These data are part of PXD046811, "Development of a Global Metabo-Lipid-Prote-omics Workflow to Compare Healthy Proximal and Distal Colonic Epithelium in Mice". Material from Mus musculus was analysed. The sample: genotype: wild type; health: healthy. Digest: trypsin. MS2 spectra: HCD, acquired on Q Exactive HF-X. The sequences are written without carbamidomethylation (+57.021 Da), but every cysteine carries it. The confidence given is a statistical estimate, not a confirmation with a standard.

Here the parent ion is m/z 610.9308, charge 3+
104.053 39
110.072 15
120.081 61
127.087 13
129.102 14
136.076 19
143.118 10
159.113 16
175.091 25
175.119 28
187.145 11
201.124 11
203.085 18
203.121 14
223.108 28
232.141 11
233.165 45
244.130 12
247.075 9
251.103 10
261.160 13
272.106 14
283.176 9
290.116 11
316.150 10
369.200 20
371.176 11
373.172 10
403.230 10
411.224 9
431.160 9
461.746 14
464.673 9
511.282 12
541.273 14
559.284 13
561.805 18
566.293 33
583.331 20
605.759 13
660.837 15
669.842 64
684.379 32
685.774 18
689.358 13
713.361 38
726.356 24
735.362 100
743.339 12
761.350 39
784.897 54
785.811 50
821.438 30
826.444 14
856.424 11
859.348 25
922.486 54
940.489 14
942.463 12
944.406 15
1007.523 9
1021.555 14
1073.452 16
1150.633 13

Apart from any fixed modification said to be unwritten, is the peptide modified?
Nope.

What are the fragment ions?
175.119: y1 +R, 944.406: y6, 1073.452: y7 +E, 605.759: y8^2 +H, 685.774: y9^2 +C, 785.811: y11^2 +AE, 859.348: y12^2 +F, 261.160: b2 +LF, 233.165: a2, 110.072: imm H, 120.081: imm F

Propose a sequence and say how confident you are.
LFAECHEECFWFR
Confidence in the match: almost certain, 99%
Alternative assignments: -
Probable co-eluting peptide: MASVGLSDIVMDTTVTHTTIHGR, 4+, precursor 611.31. Ions: 203.085: b2, 232.141: y2, 290.116: b3, 369.200: y3, 583.331: y5, 684.379: y6, 761.350: b8, 821.438: y7, 922.486: y8, 1021.555: y9